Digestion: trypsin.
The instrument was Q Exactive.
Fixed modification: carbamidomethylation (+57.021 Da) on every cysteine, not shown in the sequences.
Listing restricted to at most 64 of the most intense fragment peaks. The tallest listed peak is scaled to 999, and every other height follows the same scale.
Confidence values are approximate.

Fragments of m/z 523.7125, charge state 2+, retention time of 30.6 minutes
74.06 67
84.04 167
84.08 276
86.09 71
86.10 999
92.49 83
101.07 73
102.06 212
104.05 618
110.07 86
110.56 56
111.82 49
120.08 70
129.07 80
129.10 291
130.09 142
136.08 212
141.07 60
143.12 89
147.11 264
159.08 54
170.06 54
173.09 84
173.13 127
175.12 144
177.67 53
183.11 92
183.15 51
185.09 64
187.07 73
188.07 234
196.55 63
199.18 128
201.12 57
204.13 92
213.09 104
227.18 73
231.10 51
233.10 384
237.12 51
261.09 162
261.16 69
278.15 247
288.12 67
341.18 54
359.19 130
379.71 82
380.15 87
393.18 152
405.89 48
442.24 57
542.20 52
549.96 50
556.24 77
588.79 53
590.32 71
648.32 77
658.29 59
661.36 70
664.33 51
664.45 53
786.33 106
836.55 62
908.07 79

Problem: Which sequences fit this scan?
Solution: MEETYDMK
Match confidence: 99%
Runners-up: none found

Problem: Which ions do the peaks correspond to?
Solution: {"147.11": "y1", "278.15": "y2", "393.18": "y3", "556.24": "y4", "786.33": "y6", "261.09": "b2", "129.10": "y1-H2O", "130.09": "y1-NH3", "233.10": "a2", "380.15": "int(TYD)", "74.06": "imm T", "84.04": "imm E-H2O", "84.08": "imm K-NH3", "102.06": "imm E", "104.05": "imm M", "136.08": "imm Y"}

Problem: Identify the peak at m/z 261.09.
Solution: The peak at m/z 261.09 is assigned to b2, which represents the first 2 residues (ME), charge 1+.